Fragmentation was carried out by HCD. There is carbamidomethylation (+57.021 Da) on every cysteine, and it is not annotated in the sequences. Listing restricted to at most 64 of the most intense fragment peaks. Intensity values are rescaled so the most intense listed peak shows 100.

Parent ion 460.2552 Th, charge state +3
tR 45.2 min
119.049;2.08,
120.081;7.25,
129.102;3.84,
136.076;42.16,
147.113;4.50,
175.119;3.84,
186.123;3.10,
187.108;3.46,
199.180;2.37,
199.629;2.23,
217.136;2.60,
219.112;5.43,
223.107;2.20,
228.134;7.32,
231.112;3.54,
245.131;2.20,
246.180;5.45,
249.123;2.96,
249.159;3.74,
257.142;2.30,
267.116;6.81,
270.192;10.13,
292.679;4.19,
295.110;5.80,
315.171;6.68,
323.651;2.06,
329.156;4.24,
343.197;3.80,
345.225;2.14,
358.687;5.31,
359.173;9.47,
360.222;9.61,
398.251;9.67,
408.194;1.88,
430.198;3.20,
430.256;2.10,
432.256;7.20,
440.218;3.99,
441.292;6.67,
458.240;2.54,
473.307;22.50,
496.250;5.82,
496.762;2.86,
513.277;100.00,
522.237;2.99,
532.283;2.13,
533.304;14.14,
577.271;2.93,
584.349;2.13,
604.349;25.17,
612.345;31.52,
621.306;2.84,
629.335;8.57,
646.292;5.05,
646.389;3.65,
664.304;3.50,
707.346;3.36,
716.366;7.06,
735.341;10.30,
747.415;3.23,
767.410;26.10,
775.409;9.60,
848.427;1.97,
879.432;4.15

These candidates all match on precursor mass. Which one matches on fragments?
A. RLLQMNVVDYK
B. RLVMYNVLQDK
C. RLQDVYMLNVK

Which one? C, RLQDVYMLNVK.

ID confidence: 99%
Assigned peaks: y1-18 = 129.102 | Y immonium = 136.076 | y1 = 147.113 | b3(2+) = 199.629 | ML-28 internal = 217.136 | LN internal = 228.134 | ML internal = 245.131 | y2 = 246.180 | b4(2+) = 257.142 | YM-28 internal = 267.116 | b2 = 270.192 | YM internal = 295.110 | y3-17 = 343.197 | MLN internal = 359.173 | y3 = 360.222 | b3 = 398.251 | YML internal = 408.194 | MLNV internal = 458.240 | y4 = 473.307 | b4-17 = 496.250 | b4 = 513.277 | YMLN internal = 522.237 | a5 = 584.349 | y5 = 604.349 | b5 = 612.345 | a6 = 747.415 | y6 = 767.410 | b6 = 775.409